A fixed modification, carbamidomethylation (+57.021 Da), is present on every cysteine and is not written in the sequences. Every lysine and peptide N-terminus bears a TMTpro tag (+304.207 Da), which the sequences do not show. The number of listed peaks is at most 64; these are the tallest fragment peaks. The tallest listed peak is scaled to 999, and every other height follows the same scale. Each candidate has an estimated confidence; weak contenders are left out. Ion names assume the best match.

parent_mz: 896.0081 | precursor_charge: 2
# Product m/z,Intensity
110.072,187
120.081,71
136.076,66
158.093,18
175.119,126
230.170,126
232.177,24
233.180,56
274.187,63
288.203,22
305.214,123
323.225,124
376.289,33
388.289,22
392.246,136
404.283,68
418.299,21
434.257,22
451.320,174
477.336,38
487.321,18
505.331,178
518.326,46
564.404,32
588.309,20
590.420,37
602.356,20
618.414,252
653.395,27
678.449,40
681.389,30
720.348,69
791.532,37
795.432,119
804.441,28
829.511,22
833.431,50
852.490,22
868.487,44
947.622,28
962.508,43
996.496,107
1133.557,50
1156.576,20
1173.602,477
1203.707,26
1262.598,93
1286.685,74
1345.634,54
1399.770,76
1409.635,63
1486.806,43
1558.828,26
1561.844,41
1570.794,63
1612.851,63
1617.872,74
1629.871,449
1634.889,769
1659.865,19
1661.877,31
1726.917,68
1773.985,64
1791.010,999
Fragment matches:
y1 +R	175.119
y2 +V	274.187
y5 +QGE	588.309
y8 +FNL	962.508
y10 +PN	1173.602
y11 +L	1286.685
y12 +L	1399.770
b1 +S	392.246
b2 +L	505.331
b3 +L	618.414
b5 +PN	829.511
b8 +FNL	1203.707
y1-NH3	158.093
y10-NH3	1156.576
b2-H2O	487.321
a2	477.336
a3	590.420
precursor	1791.010
immonium F	120.081
intact tag	305.214
Possible peptides: {"SLLPNFNLQGEVR": "very high"}
Modified residues: only the fixed ones
Chemical formula: C74[13C]7H132N20[15N]2O23
Precursor error: +0.3 ppm
Share of listed intensity explained: 44%
Cleavages seen: 7 of 12
Source protein: Transcription factor 25 (TCF25, A0A9F5IQG3)
Species: Python bivittatus
Measured neutral mass: 1790.002 Da
Order not fixed by the main ion series: P4-N5, F6-L8, Q9-E11

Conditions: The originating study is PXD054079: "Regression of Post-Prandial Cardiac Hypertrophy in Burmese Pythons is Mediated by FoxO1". The sample is from Python bivittatus. Experimental condition: material: heart ventricle tissue; mixed: pooled feeding timepoints (TMT multiplex). Proteins were digested with trypsin. Instrument used: Q Exactive HF-X. Peaks come from MaxQuant's processed lists, in which most multiply charged fragments are given as 1+.